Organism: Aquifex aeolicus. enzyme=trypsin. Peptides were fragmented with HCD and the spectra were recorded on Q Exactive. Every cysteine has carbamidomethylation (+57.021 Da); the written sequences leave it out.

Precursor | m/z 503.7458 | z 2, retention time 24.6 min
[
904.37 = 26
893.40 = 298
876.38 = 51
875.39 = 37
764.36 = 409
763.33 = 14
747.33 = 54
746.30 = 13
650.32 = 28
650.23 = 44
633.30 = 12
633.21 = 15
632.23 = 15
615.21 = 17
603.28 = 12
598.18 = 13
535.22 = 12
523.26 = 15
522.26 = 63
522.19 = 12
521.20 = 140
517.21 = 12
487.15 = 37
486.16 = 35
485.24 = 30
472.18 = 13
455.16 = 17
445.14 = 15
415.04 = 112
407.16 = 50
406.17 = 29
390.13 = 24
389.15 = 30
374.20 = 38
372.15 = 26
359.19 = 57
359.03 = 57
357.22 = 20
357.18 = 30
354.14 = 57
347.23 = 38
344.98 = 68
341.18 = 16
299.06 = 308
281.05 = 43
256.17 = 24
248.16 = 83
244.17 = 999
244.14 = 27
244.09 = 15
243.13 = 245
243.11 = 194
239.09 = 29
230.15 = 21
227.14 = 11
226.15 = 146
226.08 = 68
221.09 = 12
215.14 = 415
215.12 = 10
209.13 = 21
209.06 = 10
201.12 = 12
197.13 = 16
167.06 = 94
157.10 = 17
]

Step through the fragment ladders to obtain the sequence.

The 2+ precursor ion, m/z 503.7458, has neutral mass 1005.477 Da.

In the y series, reading runs from the C-terminus and begins at water plus a proton (19.018):
y2 244.17: +225.15 = a gap consistent with K + P
y3 359.19: +115.02 = D
y ion 764.36: +405.17 = an unread stretch
y ion 893.40: +129.04 = E
What is left from the last y ion to MH+: 113.08 = L/I

b ladder, read from the N-terminal end, beginning with a proton (1.007):
b2 243.13: +242.12 = a gap consistent with E + L/I, or K + N
b3 357.18: +114.05 = N
b4 485.24: +128.06 = Q
b6 763.33: +278.09 = a gap consistent with D + Y, or F + M, or M + M(+15.99)
The gap from the last b ion to the whole peptide (MH+, less water) is 225.14, which corresponds to a gap consistent with K + P

b 485.24 plus y 359.19 differs from the neutral mass plus two protons by 163.06 = Y

Sequence with mass gaps: LENQYD<225.15>. L stands for leucine or isoleucine, which have the same mass.

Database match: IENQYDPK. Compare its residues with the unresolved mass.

PK weighs 225.148, for the gap of 225.15.
Calculated mass 1005.477 Da; observed 1005.477 Da.

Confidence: confident, 99%
Peak annotations:
mz,ion
244.17,y(2)
215.14,a(2)
764.36,y(6)
893.40,y(7)
243.13,b(2)
243.11,int NQ
226.15,y(2)-H2O
521.20,int NQYD
226.08,int EN-H2O
354.14,int ENQ-H2O
359.19,y(3)
747.33,y(6)-NH3
876.38,y(7)-NH3
407.16,int QYD
875.39,y(7)-H2O
357.18,b(3)
485.24,b(4)
406.17,int NQY
372.15,int ENQ
341.18,y(3)-H2O
244.09,int EN
763.33,b(6)
746.30,b(6)-NH3
535.22,int ENQY
227.14,y(2)-NH3